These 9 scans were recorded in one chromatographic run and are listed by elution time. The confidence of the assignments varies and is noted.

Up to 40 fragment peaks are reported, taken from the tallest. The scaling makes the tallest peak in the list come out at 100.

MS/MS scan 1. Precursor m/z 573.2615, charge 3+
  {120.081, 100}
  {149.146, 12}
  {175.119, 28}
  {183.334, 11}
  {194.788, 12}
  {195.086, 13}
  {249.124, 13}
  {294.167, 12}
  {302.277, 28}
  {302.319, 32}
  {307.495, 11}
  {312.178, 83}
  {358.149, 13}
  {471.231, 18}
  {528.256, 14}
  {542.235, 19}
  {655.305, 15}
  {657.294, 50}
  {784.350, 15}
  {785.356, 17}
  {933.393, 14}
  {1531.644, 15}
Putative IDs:
  HGYIGEFEEIDDHR picked at isotope +1, very strong
Molecular formula: C75H105N21O26 | Measured neutral mass: 1716.763 Da (M+1 peak) | Residues the ladder does not order: H1-G2, F7-E8
Annotated peaks: 120.081 (immonium F) | 175.119 (y1) | 195.086 (b2) | 294.167 (y2-H2O) | 312.178 (y2) | 358.149 (b3) | 471.231 (b4) | 528.256 (b5) | 542.235 (y4) | 655.305 (y5) | 657.294 (b6) | 784.350 (y6) | 785.356 (y6 isotope) | 933.393 (b8)

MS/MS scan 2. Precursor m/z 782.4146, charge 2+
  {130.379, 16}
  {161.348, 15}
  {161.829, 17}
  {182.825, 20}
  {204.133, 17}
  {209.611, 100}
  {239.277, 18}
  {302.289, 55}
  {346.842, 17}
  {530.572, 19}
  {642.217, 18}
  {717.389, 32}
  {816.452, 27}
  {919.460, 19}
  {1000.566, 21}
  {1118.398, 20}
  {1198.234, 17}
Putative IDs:
  YDGQVAIVTGAGGGLGK picked at isotope +1, strong
Molecular formula: C68H111N19O23 | Measured neutral mass: 1562.815 Da (M+1 peak) | Residues the ladder does not order: Y1-V5, A6-I7, T9-L15, G16-K17
Annotated peaks: 204.133 (y2) | 717.389 (y9) | 816.452 (y10) | 1000.566 (y12)

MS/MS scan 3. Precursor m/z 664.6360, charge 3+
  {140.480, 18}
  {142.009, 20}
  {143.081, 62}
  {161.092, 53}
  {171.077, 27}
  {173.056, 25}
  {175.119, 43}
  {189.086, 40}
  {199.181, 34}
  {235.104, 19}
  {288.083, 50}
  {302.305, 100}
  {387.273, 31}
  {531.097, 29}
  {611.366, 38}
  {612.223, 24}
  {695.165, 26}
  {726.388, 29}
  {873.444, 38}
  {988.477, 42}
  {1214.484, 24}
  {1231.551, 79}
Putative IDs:
  STN(deam)GDTALGGEDFDSHLVR, strong
Molecular formula: C82H126N24O34 | Measured neutral mass: 1990.886 Da | Residues the ladder does not order: S1-T2, N3-L8, G9-E11, S15-H16, L17-V18
Annotated peaks: 161.092 (a2) | 171.077 (b2-H2O) | 173.056 (internal-N(deam)G) | 175.119 (y1) | 189.086 (b2) | 288.083 (internal-N(deam)GD) | 387.273 (y3) | 611.366 (y5) | 726.388 (y6) | 873.444 (y7) | 988.477 (y8) | 1231.551 (y11)

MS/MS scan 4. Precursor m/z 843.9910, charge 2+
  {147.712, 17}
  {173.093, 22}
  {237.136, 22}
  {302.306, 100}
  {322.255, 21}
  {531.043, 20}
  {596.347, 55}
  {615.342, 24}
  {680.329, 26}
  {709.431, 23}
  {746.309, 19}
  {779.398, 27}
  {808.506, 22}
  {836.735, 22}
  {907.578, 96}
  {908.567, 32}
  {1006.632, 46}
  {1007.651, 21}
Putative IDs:
  TALEGAHVVVIPAGVPR picked at isotope +1, strong
Molecular formula: C76H128N22O21 | Measured neutral mass: 1685.967 Da (M+1 peak) | Residues the ladder does not order: T1-A2, L3-H7, P12-R17
Annotated peaks: 173.093 (b2) | 596.347 (y6) | 680.329 (b7) | 709.431 (y7) | 779.398 (b8) | 808.506 (y8) | 907.578 (y9) | 1006.632 (y10)

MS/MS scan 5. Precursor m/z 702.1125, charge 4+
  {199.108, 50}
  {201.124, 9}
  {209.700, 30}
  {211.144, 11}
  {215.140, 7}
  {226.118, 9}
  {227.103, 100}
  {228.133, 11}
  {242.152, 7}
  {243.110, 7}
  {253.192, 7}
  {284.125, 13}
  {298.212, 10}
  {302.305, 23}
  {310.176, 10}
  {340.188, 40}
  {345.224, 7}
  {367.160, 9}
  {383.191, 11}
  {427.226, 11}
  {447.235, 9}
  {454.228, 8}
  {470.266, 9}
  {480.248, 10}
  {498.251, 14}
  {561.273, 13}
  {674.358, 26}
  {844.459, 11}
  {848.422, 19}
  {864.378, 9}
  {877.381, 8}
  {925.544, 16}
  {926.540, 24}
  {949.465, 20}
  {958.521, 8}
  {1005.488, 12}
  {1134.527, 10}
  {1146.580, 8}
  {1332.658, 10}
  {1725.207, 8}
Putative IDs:
  AILPELSAPGEVASHDASTNGLINHYK picked at isotope +1, strong
Molecular formula: C123H194N34O41 | Measured neutral mass: 2804.421 Da (M+1 peak) | Residues the ladder does not order: A1-L3, P4-A8, P9-H15, D16-A17, S18-T19, G21-L22, Y26-K27
Annotated peaks: 298.212 (b3) | 310.176 (y2) | 447.235 (y3) | 561.273 (y4) | 674.358 (y5) | 844.459 (y7) | 958.521 (y8) | 1005.488 (y19 2+) | 1146.580 (y10) | 1332.658 (y12)

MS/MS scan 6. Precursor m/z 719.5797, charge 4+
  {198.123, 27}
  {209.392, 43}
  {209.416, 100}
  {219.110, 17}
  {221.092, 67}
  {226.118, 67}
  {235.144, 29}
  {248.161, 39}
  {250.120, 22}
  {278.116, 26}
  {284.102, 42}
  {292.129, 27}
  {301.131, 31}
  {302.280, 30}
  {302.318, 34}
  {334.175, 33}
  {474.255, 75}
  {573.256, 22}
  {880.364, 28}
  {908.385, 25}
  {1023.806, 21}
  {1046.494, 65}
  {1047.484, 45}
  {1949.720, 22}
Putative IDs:
  GYIWNYGAFPQTWEDPNHSHPETK picked at isotope +1, weak
Measured neutral mass: 2874.290 Da (M+1 peak)
Annotated peaks: 221.092 (b2) | 248.161 (y2) | 292.129 (internal-YGA) | 334.175 (b3) | 474.255 (y4) | 573.256 (internal-PNHSH) | 908.385 (b8-NH3) | 1046.494 (y9)

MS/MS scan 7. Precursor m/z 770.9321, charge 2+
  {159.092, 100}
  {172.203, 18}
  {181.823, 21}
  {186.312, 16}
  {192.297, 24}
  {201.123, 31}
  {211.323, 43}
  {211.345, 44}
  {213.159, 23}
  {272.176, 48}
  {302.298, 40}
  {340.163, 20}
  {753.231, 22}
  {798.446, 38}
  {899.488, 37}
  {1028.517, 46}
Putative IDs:
  LVWIETPTNPTLR picked at isotope +1, moderate
Measured neutral mass: 1539.850 Da (M+1 peak)
Annotated peaks: 159.092 (immonium W) | 213.159 (b2) | 798.446 (y7) | 899.488 (y8) | 1028.517 (y9)

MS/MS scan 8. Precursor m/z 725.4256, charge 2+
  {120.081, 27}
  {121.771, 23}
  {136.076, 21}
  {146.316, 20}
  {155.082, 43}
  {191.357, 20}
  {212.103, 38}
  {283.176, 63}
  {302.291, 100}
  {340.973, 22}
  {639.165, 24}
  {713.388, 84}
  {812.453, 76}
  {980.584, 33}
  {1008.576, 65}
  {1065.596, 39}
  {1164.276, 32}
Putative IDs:
  RTGAIVDVPVGPGVL, strong
Molecular formula: C65H112N18O19 | Measured neutral mass: 1448.837 Da | Residues the ladder does not order: R1-D7, P9-V10, P12-L15
Annotated peaks: 212.103 (internal-GPG) | 713.388 (b7) | 812.453 (b8) | 980.584 (a10) | 1008.576 (b10) | 1065.596 (b11)

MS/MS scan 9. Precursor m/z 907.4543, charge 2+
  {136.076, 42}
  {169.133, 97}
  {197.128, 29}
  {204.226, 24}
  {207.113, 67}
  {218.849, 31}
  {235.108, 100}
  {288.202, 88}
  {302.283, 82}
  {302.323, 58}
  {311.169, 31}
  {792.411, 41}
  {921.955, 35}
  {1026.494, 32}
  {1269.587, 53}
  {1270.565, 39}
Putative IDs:
  AYLPVNESFGFNADLR picked at isotope +1, strong
Molecular formula: C83H121N21O25 | Measured neutral mass: 1812.894 Da (M+1 peak) | Residues the ladder does not order: A1-Y2, L3-V5, N6-E7, S8-D14, L15-R16
Annotated peaks: 136.076 (immonium Y) | 169.133 (internal-PV-CO) | 197.128 (internal-PV) | 207.113 (a2) | 235.108 (b2) | 288.202 (y2) | 311.169 (internal-PVN) | 1026.494 (y9) | 1269.587 (y11)

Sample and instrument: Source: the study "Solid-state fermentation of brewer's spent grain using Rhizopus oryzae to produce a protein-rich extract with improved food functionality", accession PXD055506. Organisms in this study: Hordeum vulgare and Rhizopus arrhizus. Brewer's spent grain, a brewing side stream, was fermented in solid state with the edible fungus Rhizopus oryzae to make a protein-rich extract for food use. Proteomics characterised the protein composition of raw and fermented spent grain and of protein extracts made from fermented and non-fermented grain, including different fermentation times. Conditions of this sample: treatment: solid-state fermentation with Rhizopus oryzae; material: brewer's spent grain. Digestion: trypsin. The mass spectrometer used was Q Exactive HF, with HCD as the fragmentation method.